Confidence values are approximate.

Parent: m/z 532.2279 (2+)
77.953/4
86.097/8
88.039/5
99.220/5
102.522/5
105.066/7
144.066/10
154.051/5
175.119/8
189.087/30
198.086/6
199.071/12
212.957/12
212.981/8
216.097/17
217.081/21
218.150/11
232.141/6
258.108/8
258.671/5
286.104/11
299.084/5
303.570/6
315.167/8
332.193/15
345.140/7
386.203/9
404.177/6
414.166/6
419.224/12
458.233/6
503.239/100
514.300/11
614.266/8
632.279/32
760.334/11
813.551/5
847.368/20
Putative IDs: {"DTSQEPC[Propionamide]GR": "very high"}
Modifications: propionamide on C7; Precursor error: +1.2 ppm; Intensity explained: 66%; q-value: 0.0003; Protein's organism: Bos taurus; Order not shown by the fragments: D1-T2, P6-C7
Identified fragments: 175.119 y_1+ +R, 232.141 y_2+ +G, 503.239 y_4+ +PC[Propionamide], 632.279 y_5+ +E, 760.334 y_6+ +Q, 847.368 y_7+ +S, 217.081 b_2+ +DT, 614.266 y_5-H2O+, 199.071 b_2-H2O+, 286.104 b_3-H2O+, 414.166 b_4-H2O+, 88.039 a_1+, 189.087 a_2+, 198.086 internal SQ-H2O, 216.097 internal SQ, 258.108 internal QE, 345.140 internal SQE

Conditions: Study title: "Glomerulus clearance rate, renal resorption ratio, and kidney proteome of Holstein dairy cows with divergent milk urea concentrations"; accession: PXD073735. The sample analysed here came from Bos taurus. Conditions of this sample: strain: German Holstein; material: kidney cortex and medulla; medium: total mixed ration, 15% crude protein. The digestion used trypsin. Acquired on Q Exactive HF.